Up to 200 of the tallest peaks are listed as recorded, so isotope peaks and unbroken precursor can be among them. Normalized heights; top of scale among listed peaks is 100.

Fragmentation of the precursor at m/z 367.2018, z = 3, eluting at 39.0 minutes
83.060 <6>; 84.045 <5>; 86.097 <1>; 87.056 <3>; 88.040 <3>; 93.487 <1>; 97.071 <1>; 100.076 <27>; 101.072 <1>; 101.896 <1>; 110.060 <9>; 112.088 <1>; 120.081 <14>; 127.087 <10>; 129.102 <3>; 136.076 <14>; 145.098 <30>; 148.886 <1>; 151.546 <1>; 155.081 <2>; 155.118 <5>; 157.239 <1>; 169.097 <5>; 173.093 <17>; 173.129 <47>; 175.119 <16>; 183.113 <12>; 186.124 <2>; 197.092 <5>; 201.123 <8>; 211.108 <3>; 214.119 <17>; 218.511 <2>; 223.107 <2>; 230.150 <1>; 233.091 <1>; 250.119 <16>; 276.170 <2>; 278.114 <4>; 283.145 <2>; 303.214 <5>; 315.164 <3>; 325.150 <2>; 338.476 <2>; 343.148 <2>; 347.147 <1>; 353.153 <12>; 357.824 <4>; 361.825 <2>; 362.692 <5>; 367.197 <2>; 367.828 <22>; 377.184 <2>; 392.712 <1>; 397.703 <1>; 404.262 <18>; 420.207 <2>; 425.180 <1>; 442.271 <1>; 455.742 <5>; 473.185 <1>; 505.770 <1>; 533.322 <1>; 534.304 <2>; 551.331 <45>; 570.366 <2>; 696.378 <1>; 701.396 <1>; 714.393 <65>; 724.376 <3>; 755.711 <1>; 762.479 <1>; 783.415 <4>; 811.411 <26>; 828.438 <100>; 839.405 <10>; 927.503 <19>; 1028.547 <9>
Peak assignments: y_1 (175.119), y_2 (303.214), y_3 (404.262), y_4 (551.331), y_4^2 (276.170), y_5 (714.393), y_6 (828.438), y_7 (927.503), y_8 (1028.547), b_2 (173.093), y_4-H2O (533.322), y_4-NH3 (534.304), y_5-H2O (696.378), y_6-NH3 (811.411), y_7-NH3^2 (455.742), y_8-H2O^2 (505.770), b_2-H2O (155.081), a_2 (145.098), int(TV-CO) (173.129), int(TV-H2O) (183.113), int(VN-CO) (186.124), int(TV) (201.123), int(VN) (214.119), int(TK) (230.150), int(NY-CO) (250.119), int(NY) (278.114), int(VNY) (377.184), int(NYF) (425.180), Imm-N (87.056), Imm-R-NH3 (112.088), Imm-F (120.081), Imm-Y (136.076)
Sequence: ATVNYFTKR
Assignment confidence: very strong, 99%
Modified residues: none
Chemical formula: C50H78N14O14
Mass error: +1.3 ppm
Backbone bonds with an ion: 8 of 8
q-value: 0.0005
Residues whose order the peaks leave open: none

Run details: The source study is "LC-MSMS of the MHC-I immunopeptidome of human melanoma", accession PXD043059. Sample: Homo sapiens. Sample conditions: extract: MHC class I immunoprecipitated peptides. Keep in mind that nobody digested this sample with a protease before measuring it. Instrument used: orbitrap.